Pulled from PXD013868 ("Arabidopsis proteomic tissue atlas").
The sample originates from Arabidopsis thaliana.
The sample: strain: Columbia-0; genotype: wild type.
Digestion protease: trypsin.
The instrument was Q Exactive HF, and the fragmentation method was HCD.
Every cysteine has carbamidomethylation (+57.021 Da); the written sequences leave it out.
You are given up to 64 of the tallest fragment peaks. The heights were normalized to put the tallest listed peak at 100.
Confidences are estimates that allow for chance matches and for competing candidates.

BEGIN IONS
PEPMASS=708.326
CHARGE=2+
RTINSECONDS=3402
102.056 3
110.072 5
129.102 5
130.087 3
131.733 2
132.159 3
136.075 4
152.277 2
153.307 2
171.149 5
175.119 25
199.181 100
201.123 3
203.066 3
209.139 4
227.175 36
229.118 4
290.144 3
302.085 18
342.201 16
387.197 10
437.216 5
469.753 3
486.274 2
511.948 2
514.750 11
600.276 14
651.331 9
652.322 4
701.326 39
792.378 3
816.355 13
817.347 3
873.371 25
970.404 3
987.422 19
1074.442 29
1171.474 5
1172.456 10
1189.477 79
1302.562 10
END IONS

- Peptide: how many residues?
  Its length is 12 residues.

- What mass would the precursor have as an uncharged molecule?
  Mass (neutral) 1414.637 Da, computed as (m/z − 1.00728) × 2.

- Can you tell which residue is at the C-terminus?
  R (arginine).

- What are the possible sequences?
  IIDSNGN(+0.98)TYFDR, probability 99%

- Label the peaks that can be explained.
  y1 +R at 175.119, y2 +D at 290.144, y3 +F at 437.216, y4 +Y at 600.276, y5 +T at 701.326, y6 +N(+0.98) at 816.355, y7 +G at 873.371, y8 +N at 987.422, y9 +S at 1074.442, y10 +D at 1189.477, y11 +I at 1302.562, b2 +II at 227.175, b3 +D at 342.201, y8-NH3 at 970.404, y10-H2O at 1171.474, y10-NH3 at 1172.456, a2 at 199.181, int. ID-CO at 201.123, int. DS at 203.066, int. ID at 229.118, imm Y at 136.075

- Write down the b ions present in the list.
  b2 and b3.

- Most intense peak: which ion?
  Peak at m/z 199.181, assigned a2: the first 2 residues (II), charge 1+, minus CO.

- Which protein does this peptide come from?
  Berberine bridge enzyme-like 11 (At1g30730, Q9SA88), residues 204 to 215; number of other genes with the same peptide: 3.